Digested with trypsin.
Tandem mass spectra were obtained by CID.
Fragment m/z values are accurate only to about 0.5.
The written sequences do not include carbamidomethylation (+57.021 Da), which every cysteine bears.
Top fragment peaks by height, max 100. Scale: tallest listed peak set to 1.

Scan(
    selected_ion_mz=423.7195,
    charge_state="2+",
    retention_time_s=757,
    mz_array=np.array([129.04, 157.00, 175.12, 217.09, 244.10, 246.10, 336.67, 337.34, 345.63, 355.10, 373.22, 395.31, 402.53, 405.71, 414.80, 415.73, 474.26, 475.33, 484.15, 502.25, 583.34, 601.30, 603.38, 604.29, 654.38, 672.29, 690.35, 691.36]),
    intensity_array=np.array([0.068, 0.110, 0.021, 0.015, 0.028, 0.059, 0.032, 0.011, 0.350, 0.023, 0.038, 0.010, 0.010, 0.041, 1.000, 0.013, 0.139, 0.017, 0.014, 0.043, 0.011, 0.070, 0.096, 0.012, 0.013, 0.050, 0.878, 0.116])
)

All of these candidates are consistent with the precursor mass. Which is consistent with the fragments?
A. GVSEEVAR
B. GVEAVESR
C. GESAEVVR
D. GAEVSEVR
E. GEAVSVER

A

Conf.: secure, 99%
Ion assignments:
y(1) +R: 175.12
y(2) +A: 246.10
y(4) +EV: 474.26
y(5) +E: 603.38
y(6) +S: 690.35
y(6)(2+): 345.63
b(2) +GV: 157.00
b(3) +S: 244.10
b(4) +E: 373.22
b(5) +E: 502.25
b(6) +V: 601.30
b(4)-H2O: 355.10
a(2): 129.04
p-H2O(2+): 414.80
y(4) iso1: 475.33
y(5) iso1: 604.29
y(6) iso1: 691.36